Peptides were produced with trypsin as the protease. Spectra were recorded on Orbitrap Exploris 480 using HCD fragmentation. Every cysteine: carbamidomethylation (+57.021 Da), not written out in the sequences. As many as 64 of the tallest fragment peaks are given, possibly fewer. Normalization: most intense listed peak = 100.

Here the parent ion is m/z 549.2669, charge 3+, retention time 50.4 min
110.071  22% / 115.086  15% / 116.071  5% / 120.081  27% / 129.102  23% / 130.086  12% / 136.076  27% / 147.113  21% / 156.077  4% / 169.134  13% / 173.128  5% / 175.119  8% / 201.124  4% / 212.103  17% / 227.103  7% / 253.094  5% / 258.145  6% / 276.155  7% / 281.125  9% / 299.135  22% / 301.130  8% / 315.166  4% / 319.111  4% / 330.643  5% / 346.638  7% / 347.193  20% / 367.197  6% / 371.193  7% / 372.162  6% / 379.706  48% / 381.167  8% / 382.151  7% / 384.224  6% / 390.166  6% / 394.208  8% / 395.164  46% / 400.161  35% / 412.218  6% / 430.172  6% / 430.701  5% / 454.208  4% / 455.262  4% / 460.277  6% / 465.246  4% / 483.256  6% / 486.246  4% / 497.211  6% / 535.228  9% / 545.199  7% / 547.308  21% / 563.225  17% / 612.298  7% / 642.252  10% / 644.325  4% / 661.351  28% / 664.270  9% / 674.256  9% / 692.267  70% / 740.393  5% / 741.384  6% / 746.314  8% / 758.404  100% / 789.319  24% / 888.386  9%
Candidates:
#1 FDHYEPVPNSIAEK 99%
Molecular formula: C75H108N18O24
Theoretical neutral mass: 1644.7784 Da
Intensity explained: 86%
Backbone bonds with an ion: 11 of 13
Termini: one end was not made by the enzyme
Residues whose order the peaks leave open: F1-H3
Fragment annotation:
110.071  22% [H immonium] / 115.086  15% [?] / 116.071  5% [?] / 120.081  27% [F immonium] / 129.102  23% [y_1-H2O] / 130.086  12% [y_1-NH3] / 136.076  27% [Y immonium] / 147.113  21% [y_1] / 156.077  4% [?] / 169.134  13% [?] / 173.128  5% [int(SI-CO)] / 175.119  8% [?] / 201.124  4% [int(SI)] / 212.103  17% [int(PN)] / 227.103  7% [int(EP)] / 253.094  5% [int(DH)] / 258.145  6% [y_2-H2O] / 276.155  7% [y_2] / 281.125  9% [int(PNS-H2O)] / 299.135  22% [int(PNS)] / 301.130  8% [int(HY)] / 315.166  4% [int(NSI)] / 319.111  4% [?] / 330.643  5% [?] / 346.638  7% [b_5++] / 347.193  20% [y_3] / 367.197  6% [?] / 371.193  7% [y_7-NH3++] / 372.162  6% [a_3] / 379.706  48% [y_7++] / 381.167  8% [?] / 382.151  7% [b_3-H2O] / 384.224  6% [?] / 390.166  6% [int(YEP)] / 394.208  8% [?] / 395.164  46% [b_6++] / 400.161  35% [b_3] / 412.218  6% [int(PNSI)] / 430.172  6% [int(HYE)] / 430.701  5% [?] / 454.208  4% [?] / 455.262  4% [?] / 460.277  6% [y_4] / 465.246  4% [?] / 483.256  6% [int(PNSIA)] / 486.246  4% [?] / 497.211  6% [?] / 535.228  9% [a_4] / 545.199  7% [int(DHYE)] / 547.308  21% [y_5] / 563.225  17% [b_4] / 612.298  7% [int(PNSIAE)] / 642.252  10% [?] / 644.325  4% [y_6-NH3] / 661.351  28% [y_6] / 664.270  9% [a_5] / 674.256  9% [b_5-H2O] / 692.267  70% [b_5] / 740.393  5% [y_7-H2O] / 741.384  6% [y_7-NH3] / 746.314  8% [?] / 758.404  100% [y_7] / 789.319  24% [b_6] / 888.386  9% [b_7]